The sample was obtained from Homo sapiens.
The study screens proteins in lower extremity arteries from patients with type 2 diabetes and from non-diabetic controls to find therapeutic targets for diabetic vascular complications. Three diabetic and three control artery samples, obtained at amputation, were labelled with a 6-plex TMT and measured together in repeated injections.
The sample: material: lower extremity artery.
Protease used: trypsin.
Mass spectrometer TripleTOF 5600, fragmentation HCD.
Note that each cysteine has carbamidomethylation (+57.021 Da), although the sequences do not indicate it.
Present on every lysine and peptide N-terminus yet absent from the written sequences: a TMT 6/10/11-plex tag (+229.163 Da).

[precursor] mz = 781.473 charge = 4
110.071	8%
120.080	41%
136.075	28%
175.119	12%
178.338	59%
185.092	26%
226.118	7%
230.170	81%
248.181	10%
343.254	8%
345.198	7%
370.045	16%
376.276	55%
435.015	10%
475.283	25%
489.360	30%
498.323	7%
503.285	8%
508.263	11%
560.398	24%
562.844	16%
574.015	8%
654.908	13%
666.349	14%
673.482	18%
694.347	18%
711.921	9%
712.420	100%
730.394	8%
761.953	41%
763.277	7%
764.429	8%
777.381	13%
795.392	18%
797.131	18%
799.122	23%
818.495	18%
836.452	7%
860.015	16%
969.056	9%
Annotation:
y1+ +K 376.276
y2+ +I 489.360
y3+ +A 560.398
y4+ +L 673.482
b5++ 498.323
b6++ +E 562.844
b8++ +LA 654.908
b9++ +D 712.420
b9+++ 475.283
b10++ +V 761.953
b11++ +L 818.495
b14++ +TEA 969.056
b12-H2O++ 860.015
Imm-H 110.071
whole tag 230.170
Candidates: {"TKVHAELADVLTEAVVDSILAIK": 0.99}
Mods: only the fixed ones | Chemical formula: C133[13C]12H247N30[15N]3O41 | Organism: Homo sapiens